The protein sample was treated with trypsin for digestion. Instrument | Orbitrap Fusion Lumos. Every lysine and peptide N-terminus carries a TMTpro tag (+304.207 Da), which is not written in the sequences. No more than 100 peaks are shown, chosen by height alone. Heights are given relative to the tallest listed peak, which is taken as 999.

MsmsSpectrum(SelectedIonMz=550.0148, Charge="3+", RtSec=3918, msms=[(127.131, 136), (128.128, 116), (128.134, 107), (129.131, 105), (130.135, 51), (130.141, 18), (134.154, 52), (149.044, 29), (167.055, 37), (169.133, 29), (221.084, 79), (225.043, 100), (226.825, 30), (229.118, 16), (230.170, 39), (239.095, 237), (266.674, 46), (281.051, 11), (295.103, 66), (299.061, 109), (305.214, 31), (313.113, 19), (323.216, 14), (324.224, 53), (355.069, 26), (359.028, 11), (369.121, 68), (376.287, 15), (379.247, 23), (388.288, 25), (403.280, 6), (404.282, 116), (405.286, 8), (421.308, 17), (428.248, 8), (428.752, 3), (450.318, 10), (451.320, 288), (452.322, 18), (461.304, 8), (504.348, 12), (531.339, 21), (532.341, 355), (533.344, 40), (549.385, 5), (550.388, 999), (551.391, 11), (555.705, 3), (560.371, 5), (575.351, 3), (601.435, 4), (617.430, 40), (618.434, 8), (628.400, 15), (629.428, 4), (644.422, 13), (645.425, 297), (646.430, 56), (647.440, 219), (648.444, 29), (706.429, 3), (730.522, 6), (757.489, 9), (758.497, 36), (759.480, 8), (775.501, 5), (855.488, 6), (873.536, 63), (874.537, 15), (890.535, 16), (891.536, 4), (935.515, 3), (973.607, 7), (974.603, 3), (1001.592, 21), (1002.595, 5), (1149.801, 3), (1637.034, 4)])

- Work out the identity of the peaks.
  451.320 (y1) | 647.440 (y3) | 324.224 (y3++) | 775.501 (y4) | 404.282 (b1) | 532.341 (b2) | 645.425 (b3) | 873.536 (b5) | 1001.592 (b6) | 629.428 (y3-H2O) | 757.489 (y4-H2O) | 628.400 (b3-NH3) | 376.287 (a1) | 504.348 (a2) | 617.430 (a3) | 229.118 (internal-ID) | 305.214 (tag ion) | 127.131 (tag reporter) | 128.128 (tag reporter) | 128.134 (tag reporter) | 129.131 (tag reporter) | 130.135 (tag reporter) | 130.141 (tag reporter) | 134.154 (tag reporter) | 405.286 (b1 M+1) | 452.322 (y1 M+1) | 533.344 (b2 M+1) | 618.434 (a3 M+1) | 646.430 (b3 M+1) | 648.444 (y3 M+1) | 874.537 (b5 M+1) | 1002.595 (b6 M+1)

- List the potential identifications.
  VQIIDQPVK
Estimated confidence: confident
Other candidates: none close

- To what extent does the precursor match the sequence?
  By calculation the m/z is 550.0145, which means an error of +0.6 ppm.

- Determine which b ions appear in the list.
  b1, b2, b3, b5 and b6.

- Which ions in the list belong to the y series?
  y1, y3 and y4.

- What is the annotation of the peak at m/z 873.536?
  m/z: 873.536 | Ion: b5 | Description: the first 5 residues (VQIID), charge 1+